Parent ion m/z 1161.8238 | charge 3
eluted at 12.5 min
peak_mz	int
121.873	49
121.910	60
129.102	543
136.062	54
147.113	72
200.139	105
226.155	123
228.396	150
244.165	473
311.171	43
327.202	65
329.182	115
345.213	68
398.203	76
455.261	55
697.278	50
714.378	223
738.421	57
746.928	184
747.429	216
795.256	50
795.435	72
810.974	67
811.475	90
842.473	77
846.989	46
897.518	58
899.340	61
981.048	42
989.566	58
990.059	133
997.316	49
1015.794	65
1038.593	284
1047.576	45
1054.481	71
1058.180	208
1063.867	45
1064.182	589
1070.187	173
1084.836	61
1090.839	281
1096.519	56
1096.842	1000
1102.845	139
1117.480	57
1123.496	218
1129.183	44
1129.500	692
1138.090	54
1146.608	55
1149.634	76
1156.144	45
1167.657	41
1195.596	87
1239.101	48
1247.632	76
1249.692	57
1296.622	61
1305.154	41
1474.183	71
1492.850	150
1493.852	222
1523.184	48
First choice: KAES[Phospho]S[Phospho]DDSDS[Phospho]EDNATAKPTKQPVKPSNATPK, probability 45%; else KAES[Phospho]SDDS[Phospho]DS[Phospho]EDNATAKPTKQPVKPSNATPK, probability 15%; else KAESS[Phospho]DDS[Phospho]DS[Phospho]EDNATAKPTKQPVKPSNATPK, probability 10%; else KAES[Phospho]S[Phospho]DDS[Phospho]DSEDNATAKPTKQPVKPSNATPK, probability 5%
Precursor neutral mass: 3482.450 Da
Peak identities under the best match: y1 at 147.113, y2 at 244.165, y3 at 345.213, y7 at 714.378, y8 at 842.473, y10 at 1038.593, y14 at 1492.850, y14++ at 746.928, y15++ at 810.974, y19++ at 989.566, b2 at 200.139, b3 at 329.182, y1-H2O at 129.102, y2-H2O at 226.155, y3-H2O at 327.202, y11-NH3 at 1149.634, y14-NH3++ at 738.421, y19-NH3++ at 981.048, b3-H2O at 311.171, b4-H3PO4 at 398.203, b7-H3PO4 at 795.256, b9-H3PO4 at 997.316, parent-NH3+++ at 1156.144, int(PTKQ) at 455.261, y14++ isotope at 747.429, y15++ isotope at 811.475, y14 isotope at 1493.852

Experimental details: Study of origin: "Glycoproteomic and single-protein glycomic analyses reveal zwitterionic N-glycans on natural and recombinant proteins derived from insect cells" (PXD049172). The study's record names Spodoptera frugiperda and Trichoplusia ni. Recorded for this sample: strain: Sf9; material: whole cell lysate; medium: IPL-41 medium without additives; time: 4 days; extract: tryptic glycopeptides, IP-HILIC enriched; fraction: IP-HILIC fraction 37. The enzyme used for digestion was trypsin. Measurements were performed with Orbitrap Exploris 480 as the instrument.